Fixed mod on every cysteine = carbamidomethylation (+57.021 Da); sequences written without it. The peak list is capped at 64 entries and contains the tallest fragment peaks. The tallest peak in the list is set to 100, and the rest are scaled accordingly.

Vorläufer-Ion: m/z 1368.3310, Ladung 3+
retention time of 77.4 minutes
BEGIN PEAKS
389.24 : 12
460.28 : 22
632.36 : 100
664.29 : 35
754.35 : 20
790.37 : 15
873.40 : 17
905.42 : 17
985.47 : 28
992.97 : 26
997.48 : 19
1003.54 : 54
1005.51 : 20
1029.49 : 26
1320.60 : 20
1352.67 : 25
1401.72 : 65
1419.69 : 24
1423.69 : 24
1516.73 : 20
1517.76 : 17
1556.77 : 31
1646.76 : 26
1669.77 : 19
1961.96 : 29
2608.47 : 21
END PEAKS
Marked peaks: {"y3": 389.24, "y4": 460.28, "y6": 632.36, "b6": 664.29, "y9": 1003.54, "b11": 1352.67, "y13": 1401.72, "b12": 1423.69, "y14": 1516.73}
Best hit: SFSENVKQRFEAMNWEVLYVEDGNNIEELTAAIEK
Certainty: good, 90%
Next best: none
Chemical formula: C181H276N46O61S
Monoisotopic mass: 4101.9630 Da
Intensity explained: 49%
Stretches of unproven order: S1-V6, K7-E11, M13-E21, G23-I26, E27-L29, T30-A31, I33-K35

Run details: Recorded for this sample: organism: Bacillus sp. Digested with trypsin.